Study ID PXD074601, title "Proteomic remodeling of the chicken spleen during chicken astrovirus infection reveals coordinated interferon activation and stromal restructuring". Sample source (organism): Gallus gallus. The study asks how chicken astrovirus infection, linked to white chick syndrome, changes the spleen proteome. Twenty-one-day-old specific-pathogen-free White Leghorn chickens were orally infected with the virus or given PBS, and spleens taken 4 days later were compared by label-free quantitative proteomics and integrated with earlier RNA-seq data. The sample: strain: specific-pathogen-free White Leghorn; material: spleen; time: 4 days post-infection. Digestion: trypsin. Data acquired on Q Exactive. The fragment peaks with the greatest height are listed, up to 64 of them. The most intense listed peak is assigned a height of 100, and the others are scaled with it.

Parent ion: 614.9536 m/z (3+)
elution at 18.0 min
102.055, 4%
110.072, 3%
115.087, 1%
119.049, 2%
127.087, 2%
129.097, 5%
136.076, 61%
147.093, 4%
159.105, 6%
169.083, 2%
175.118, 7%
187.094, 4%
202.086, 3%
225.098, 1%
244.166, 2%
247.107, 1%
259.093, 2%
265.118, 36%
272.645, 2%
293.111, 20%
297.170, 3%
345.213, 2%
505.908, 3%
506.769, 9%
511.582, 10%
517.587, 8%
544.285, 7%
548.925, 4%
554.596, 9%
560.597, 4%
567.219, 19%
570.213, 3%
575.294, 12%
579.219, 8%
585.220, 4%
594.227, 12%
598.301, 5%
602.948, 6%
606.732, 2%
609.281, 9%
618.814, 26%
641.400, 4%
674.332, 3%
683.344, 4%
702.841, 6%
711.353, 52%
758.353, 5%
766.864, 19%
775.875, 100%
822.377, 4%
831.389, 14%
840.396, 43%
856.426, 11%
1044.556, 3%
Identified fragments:
175.118	y1 +R
544.285	y5
272.645	y5^2
856.426	y8 +PTN
506.769	y9^2 +R
575.294	y10^2 +H
618.814	y11^2 +S
711.353	y13^2 +GQ
775.875	y14^2 +E
517.587	y14^3
840.396	y15^2 +E
560.597	y15^3
293.111	b2 +YE
674.332	y12-NH3^2
702.841	y13-NH3^2
766.864	y14-H2O^2
831.389	y15-H2O^2
265.118	a2
609.281	parent-NH3^3
225.098	internal SH
259.093	internal EE
102.055	Imm-E
110.072	Imm-H
136.076	Imm-Y
Interpretation: YEEGQSHRPTNPNASR
Est. probability: 0.99
Mods: none; Elemental formula: C75H115N27O28; Theoretical neutral mass: 1841.8405 Da; Precursor error: -0.8 ppm; Cleavages seen: 9 of 15; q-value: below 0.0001; Source protein: Cysteine and glycine-rich protein 1 (CSRP1, P67966); Precursor neutral mass: 1841.839 Da; Residues the ladder does not order: G4-Q5, P9-N11, P12-S15